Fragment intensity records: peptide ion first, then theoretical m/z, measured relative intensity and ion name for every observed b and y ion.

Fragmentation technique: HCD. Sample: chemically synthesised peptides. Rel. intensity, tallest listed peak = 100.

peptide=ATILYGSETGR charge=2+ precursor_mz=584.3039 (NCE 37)
173.092	12	b2
175.119	8	y1
232.140	3	y2
286.176	14	b3
333.188	15	y3
399.260	3	b4
462.231	3	y4
549.263	9	y5
606.284	73	y6
769.348	100	y7
882.432	51	y8
995.516	10	y9

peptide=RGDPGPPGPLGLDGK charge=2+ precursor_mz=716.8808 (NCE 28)
147.113	11	y1
204.134	33	y2
319.161	16	y3
329.157	100	b3
416.209	4	b9^2
432.245	4	y4
483.231	7	b5
489.267	9	y5
501.262	2	b11^2
580.284	7	b6
677.337	2	b7
734.358	12	b8
756.425	4	y8
853.478	5	y9
944.495	10	b10
950.531	9	y10
1001.516	10	b11
1104.605	61	y12
1114.600	14	b12
1229.627	32	b13
1286.649	5	b14

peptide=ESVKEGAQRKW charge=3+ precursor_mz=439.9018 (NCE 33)
205.097	10	y1
217.082	2	b2
316.150	3	b3
333.192	5	y2
344.698	3	y5^2
373.209	14	y6^2
437.730	19	y7^2
444.245	9	b4
489.293	9	y3
493.257	28	b9^2
501.778	100	y8^2
551.312	21	y9^2
557.304	7	b10^2
573.288	5	b5
594.828	34	y10^2
617.352	17	y4
630.309	4	b6
688.389	19	y5
745.410	50	y6
874.453	53	y7
1002.548	10	y8

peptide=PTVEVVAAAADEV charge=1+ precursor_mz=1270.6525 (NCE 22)
427.219	12	b4
526.287	28	b5
625.356	42	b6
646.304	11	y7
696.393	60	b7
745.373	8	y8
767.430	81	b8
838.467	100	b9
909.504	71	b10
1024.531	56	b11
1153.573	98	b12

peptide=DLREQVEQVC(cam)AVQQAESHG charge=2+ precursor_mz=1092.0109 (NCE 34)
213.098	100	y2
229.118	3	b2
300.130	72	y3
385.219	7	b3
429.173	24	y4
500.210	33	y5
514.262	7	b4
549.283	8	b9^2
628.269	12	y6
629.298	7	b10^2
642.321	9	b5
664.817	9	b11^2
714.351	5	b12^2
741.389	12	b6
756.327	17	y7
855.396	7	y8
870.432	21	b7
877.928	3	b15^2
926.433	8	y9
998.490	16	b8
1034.497	13	y18^2
1054.495	4	b18^2
1086.463	10	y10
1097.559	18	b9
1185.532	4	y11
1257.589	7	b10
1313.590	3	y12
1328.626	9	b11
1427.695	11	b12
1442.633	3	y13
1555.753	3	b13

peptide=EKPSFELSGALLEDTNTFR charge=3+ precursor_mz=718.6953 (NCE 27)
175.119	6	y1
258.145	4	b2
322.187	8	y2
423.235	7	y3
441.701	2	y7^2
488.243	3	b9^2
498.243	10	y8^2
523.761	12	b10^2
537.278	14	y4
554.785	3	y9^2
580.303	10	b11^2
589.298	4	b5
636.845	4	b12^2
638.326	24	y5
662.331	2	y12^2
701.367	3	b13^2
718.873	18	y13^2
753.353	62	y6
831.425	5	b7
882.395	100	y7
900.444	2	y16^2
918.457	5	b8
948.971	3	y17^2
975.478	6	b9
995.479	54	y8
1046.515	35	b10
1108.563	10	y9
1159.599	30	b11
1179.600	1	y10
1236.622	3	y11
1272.683	4	b12
1323.654	2	y12

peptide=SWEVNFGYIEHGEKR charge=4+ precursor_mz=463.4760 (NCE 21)
175.119	2	y1
274.119	18	b2
290.159	3	y7^3
303.214	3	y2
313.672	4	y5^2
344.514	7	y8^3
363.521	9	y9^3
378.193	8	y6^2
403.161	16	b3
412.544	15	y10^3
434.735	53	y7^2
450.558	3	y11^3
483.581	2	y12^3
489.278	2	y4
502.230	12	b4
516.267	60	y8^2
526.595	3	y13^3
544.778	100	y9^2
616.273	24	b5
618.312	27	y10^2
626.337	4	y5
675.333	8	y11^2
724.868	1	y12^2
755.379	2	y6
763.341	2	b6
820.362	3	b7

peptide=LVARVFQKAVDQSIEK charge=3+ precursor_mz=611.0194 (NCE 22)
147.113	32	y1
213.160	18	b2
270.187	6	b5^2
276.155	7	y2
407.750	7	b7^2
445.235	6	y8^2
471.798	32	b8^2
476.271	7	y4
507.316	66	b9^2
509.282	18	y9^2
539.366	8	b5
556.851	31	b10^2
573.312	15	y10^2
604.330	59	y5
614.364	100	b11^2
686.435	11	b6
719.357	33	y6
721.909	7	b13^2
778.451	11	b14^2
809.949	28	y14^2
814.493	31	b7
818.425	49	y7
842.973	26	b15^2
859.483	16	y15^2
889.463	36	y8
942.588	7	b8
1017.557	14	y9

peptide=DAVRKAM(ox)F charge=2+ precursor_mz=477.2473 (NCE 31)
166.086	67	y1
187.071	60	b2
313.122	33	y2
321.190	20	b6^2
334.681	10	y5^2
384.215	20	y6^2
394.708	27	b7^2
419.734	77	y7^2
442.241	27	b4
512.254	10	y4
570.336	67	b5
641.373	100	b6
668.355	23	y5
767.423	30	y6

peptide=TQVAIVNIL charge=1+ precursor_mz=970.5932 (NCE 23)
230.114	3	b2
329.182	4	b3
400.219	20	b4
513.303	40	b5
571.381	6	y5
612.372	36	b6
642.419	3	y6
726.414	35	b7
839.499	100	b8

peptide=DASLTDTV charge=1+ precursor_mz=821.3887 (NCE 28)
187.071	20	b2
219.134	35	y2
274.103	100	b3
334.161	4	y3
387.187	36	b4
435.209	20	y4
488.235	63	b5
548.293	11	y5
603.262	19	b6
635.325	6	y6
704.310	37	b7